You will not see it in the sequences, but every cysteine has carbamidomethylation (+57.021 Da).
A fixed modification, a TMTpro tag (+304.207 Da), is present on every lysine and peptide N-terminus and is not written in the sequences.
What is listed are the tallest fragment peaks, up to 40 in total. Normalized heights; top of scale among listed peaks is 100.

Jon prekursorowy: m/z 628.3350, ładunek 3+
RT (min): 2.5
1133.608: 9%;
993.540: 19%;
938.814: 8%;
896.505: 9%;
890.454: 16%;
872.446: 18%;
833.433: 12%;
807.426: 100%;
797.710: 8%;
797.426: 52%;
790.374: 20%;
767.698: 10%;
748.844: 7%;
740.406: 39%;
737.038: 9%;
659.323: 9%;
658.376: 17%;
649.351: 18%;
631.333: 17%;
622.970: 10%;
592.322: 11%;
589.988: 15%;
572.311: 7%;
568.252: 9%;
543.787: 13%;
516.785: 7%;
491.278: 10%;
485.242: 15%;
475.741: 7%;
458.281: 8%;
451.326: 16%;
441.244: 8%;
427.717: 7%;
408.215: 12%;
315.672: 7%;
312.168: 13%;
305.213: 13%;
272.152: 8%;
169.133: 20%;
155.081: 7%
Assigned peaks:
572.311	y6
740.406	y8 +PA
797.426	y9 +G
896.505	y10 +V
993.540	y11 +P
491.278	b2 +GE
592.322	b3 +T
649.351	b4 +G
833.433	b6 +PS
890.454	b7 +G
631.333	b4-18
872.446	b7-18
305.213	intact tag
Hits: {"GETGPSGPVGPAGAVGP[Oxidation]R": "very low, 20%", "GETGPSGPVGP[Oxidation]AGAVGPR": "very low, 15%"}
Localization is not certain.

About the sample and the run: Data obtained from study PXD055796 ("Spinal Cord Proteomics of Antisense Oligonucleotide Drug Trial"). The sample was sourced from Homo sapiens. Recorded for this sample: run type: fraction series; material: spinal cord tissue; extract: high-pH reversed-phase peptide fraction; fraction: 56. Proteolysis was carried out with trypsin. Acquired on Orbitrap Astral with HCD.